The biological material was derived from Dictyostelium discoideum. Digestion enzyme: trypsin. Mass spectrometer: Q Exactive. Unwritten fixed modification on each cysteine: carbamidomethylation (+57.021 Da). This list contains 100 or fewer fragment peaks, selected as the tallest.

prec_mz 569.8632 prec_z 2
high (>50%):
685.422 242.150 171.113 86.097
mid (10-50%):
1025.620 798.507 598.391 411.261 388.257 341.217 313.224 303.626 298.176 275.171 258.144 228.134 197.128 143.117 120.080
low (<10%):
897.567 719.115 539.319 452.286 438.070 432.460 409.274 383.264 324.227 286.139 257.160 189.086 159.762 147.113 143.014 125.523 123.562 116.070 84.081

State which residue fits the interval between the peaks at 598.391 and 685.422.
The interval measures 87.031 and matches serine (S), residue mass 87.032.

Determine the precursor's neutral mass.
1137.712 Da. Working: subtract the proton mass 1.00728 from the m/z, then multiply by 2.

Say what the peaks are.
147.113 (y1 +K); 275.171 (y2 +Q); 388.257 (y3 +I); 598.391 (y5 +PI); 685.422 (y6 +S); 798.507 (y7 +I); 897.567 (y8 +V); 171.113 (b2 +LG); 242.150 (b3 +A); 341.217 (b4 +V); 257.160 (y2-H2O); 258.144 (y2-NH3); 143.117 (a2); 313.224 (a4); 228.134 (internal GAV); 298.176 (internal ISP); 324.227 (internal PII); 411.261 (internal ISPI); 452.286 (internal PIIQ); 84.081 (imm. K-NH3); 86.097 (imm. L/I)

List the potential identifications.
#1 LGAVISPIIQK [0.99]

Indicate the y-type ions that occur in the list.
y1, y2, y3, y5, y6, y7 and y8.